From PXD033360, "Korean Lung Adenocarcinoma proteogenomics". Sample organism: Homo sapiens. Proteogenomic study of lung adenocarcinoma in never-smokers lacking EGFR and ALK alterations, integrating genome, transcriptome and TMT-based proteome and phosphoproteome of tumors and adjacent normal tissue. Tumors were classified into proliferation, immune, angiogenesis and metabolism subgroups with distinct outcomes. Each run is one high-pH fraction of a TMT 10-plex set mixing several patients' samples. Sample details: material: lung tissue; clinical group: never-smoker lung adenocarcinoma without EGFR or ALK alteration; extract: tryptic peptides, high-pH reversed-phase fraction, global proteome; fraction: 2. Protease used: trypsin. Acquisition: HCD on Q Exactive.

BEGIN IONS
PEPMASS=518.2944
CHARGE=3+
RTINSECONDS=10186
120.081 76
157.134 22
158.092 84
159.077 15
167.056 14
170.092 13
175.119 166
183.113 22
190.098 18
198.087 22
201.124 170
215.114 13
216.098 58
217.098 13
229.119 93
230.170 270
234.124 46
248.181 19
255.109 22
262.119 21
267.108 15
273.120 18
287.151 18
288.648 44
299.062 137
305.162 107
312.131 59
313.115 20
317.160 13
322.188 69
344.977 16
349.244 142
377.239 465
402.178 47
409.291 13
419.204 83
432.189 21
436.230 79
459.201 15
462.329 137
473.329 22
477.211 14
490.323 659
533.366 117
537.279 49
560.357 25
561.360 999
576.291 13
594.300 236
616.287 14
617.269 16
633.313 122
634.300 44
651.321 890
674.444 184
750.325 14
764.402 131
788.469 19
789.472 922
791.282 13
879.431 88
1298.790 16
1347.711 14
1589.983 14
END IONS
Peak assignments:
561.360,b3
789.472,b5
651.321,y6
490.323,b2
377.239,b1
230.170,intact tag
594.300,y5
674.444,b4
201.124,internal-LD-28
175.119,y1
349.244,a1
462.329,a2
764.402,y7
633.313,y6-18
533.366,a3
305.162,y2-17
229.119,internal-LD
879.431,y8
158.092,y1-17
419.204,y3-17
436.230,y3
120.081,Imm-F
322.188,y2
216.098,internal-TN
537.279,y4
234.124,internal-NF-28
634.300,y6-17
288.648,y5-18^2+
198.087,internal-TN-18
255.109,internal-GTN-18
262.119,internal-NF
273.120,internal-GTN
159.077,internal-GT
317.160,y6-18^2+
576.291,y5-18
Ranking:
1. (+229.16)-FLALDLGGTNFR (prob. 99%)
Formula: C69[13C]4H114N17[15N]O19 | Calculated mass: 1551.8612 Da | Mass error: +0.1 ppm | Backbone bonds with an ion: 11 of 11 | Observed mass: 1551.861 Da